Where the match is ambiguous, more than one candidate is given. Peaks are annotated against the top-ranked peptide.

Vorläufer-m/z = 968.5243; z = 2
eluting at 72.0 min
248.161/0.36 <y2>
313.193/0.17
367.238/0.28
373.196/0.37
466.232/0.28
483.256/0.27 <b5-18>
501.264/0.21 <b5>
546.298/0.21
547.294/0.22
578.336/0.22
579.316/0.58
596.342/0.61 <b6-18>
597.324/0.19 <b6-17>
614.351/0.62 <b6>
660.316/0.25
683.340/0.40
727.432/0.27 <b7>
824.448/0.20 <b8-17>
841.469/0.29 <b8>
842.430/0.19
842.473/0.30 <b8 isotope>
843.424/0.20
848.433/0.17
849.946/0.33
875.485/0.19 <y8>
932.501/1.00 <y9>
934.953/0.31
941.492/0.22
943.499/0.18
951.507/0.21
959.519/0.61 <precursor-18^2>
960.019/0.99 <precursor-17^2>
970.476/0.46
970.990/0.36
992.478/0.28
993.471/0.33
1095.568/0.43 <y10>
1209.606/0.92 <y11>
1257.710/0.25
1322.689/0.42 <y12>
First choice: QIASTLLNYGAETNIVTK
How sure: 90%
Alternatives: nothing close
PTMs: none | Precursor error: +1.4 ppm | Cleavages seen: 7 of 17 | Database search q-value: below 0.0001 | Neutral mass: 1935.034 Da | Order not fixed by the main ion series: Q1-T5, A11-V16, T17-K18

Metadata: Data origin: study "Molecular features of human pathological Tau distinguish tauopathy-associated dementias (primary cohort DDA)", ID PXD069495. Sample species: Homo sapiens. Experimental condition: material: cerebral cortex; clinical group: chronic traumatic encephalopathy; extract: sarkosyl-insoluble fraction. The digest was prepared with trypsin. The spectra were recorded on timsTOF Pro.